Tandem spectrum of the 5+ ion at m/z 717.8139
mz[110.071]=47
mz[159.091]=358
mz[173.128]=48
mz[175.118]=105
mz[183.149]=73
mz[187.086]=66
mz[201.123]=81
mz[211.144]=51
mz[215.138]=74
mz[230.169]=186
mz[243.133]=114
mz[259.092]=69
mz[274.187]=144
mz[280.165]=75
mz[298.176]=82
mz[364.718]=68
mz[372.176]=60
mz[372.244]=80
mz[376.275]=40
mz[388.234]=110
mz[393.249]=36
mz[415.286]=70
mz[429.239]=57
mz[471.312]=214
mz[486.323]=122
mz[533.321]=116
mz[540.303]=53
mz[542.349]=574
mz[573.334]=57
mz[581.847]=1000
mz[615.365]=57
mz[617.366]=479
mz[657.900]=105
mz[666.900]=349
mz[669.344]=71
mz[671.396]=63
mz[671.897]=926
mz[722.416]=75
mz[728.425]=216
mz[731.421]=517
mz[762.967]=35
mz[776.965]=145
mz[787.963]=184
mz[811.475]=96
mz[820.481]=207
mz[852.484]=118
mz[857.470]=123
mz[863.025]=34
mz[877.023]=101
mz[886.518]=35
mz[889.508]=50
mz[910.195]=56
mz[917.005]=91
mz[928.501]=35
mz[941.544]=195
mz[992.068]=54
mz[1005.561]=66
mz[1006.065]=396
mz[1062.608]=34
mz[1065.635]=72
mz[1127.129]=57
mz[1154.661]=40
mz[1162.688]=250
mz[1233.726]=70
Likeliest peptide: [+229.1629]-AAVAWEAGK[+229.1629]PLSIEEIEVAPPK[+229.1629]AHEVR
Match probability: 99%
PTMs: a TMT 6/10/11-plex tag on the N-terminus, a TMT 6/10/11-plex tag on K9 and a TMT 6/10/11-plex tag on K22
Formula: C155[13C]12H269N38[15N]3O45
Monoisotopic mass: 3584.0335 Da
Mass error: -0.1 ppm
Bond coverage: 19 of 26
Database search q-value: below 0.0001
Species: Mus musculus
Precursor neutral mass: 3584.033 Da
Residues the ladder does not order: A1-A2, G8-K9, P10-L11, P21-E25
Assignments:
mz[110.071]=47 immonium H
mz[159.091]=358 immonium W
mz[173.128]=48 int LS-CO
mz[175.118]=105 y1
mz[183.149]=73 int PL-CO
mz[187.086]=66 ?
mz[201.123]=81 int LS
mz[211.144]=51 int PL
mz[215.138]=74 int IE-CO
mz[230.169]=186 intact tag
mz[243.133]=114 int IE
mz[259.092]=69 int EE
mz[274.187]=144 y2
mz[280.165]=75 int PLS-H2O
mz[298.176]=82 int PLS
mz[364.718]=68 ?
mz[372.176]=60 int IEE
mz[372.244]=80 b2
mz[376.275]=40 ?
mz[388.234]=110 y8³⁺
mz[393.249]=36 ?
mz[415.286]=70 int GK[+229.1629]
mz[429.239]=57 ?
mz[471.312]=214 b3
mz[486.323]=122 int AGK[+229.1629]
mz[533.321]=116 y7²⁺
mz[540.303]=53 int PLSIE
mz[542.349]=574 b4
mz[573.334]=57 y8-NH3²⁺
mz[581.847]=1000 y8²⁺
mz[615.365]=57 int EAGK[+229.1629]
mz[617.366]=479 y9²⁺
mz[657.900]=105 y10-H2O²⁺
mz[666.900]=349 y10²⁺
mz[669.344]=71 int PLSIEE
mz[671.396]=63 ?
mz[671.897]=926 b9²⁺
mz[722.416]=75 y11-H2O²⁺
mz[728.425]=216 b5
mz[731.421]=517 y11²⁺
mz[762.967]=35 ?
mz[776.965]=145 b11²⁺
mz[787.963]=184 y12²⁺
mz[811.475]=96 b12-H2O²⁺
mz[820.481]=207 b12²⁺
mz[852.484]=118 y13²⁺
mz[857.470]=123 b6
mz[863.025]=34 ?
mz[877.023]=101 b13²⁺
mz[886.518]=35 y20³⁺
mz[889.508]=50 int PPK[+229.1629]AHE
mz[910.195]=56 y21³⁺
mz[917.005]=91 y14²⁺
mz[928.501]=35 b7
mz[941.544]=195 b14²⁺
mz[992.068]=54 ?
mz[1005.561]=66 ?
mz[1006.065]=396 b15²⁺
mz[1062.608]=34 b16²⁺
mz[1065.635]=72 y7
mz[1127.129]=57 b17²⁺
mz[1154.661]=40 ?
mz[1162.688]=250 y8
mz[1233.726]=70 y9

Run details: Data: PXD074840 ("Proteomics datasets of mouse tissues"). The sample was obtained from Mus musculus. Protein cleavage by trypsin. Instrument: Orbitrap Exploris 240, HCD.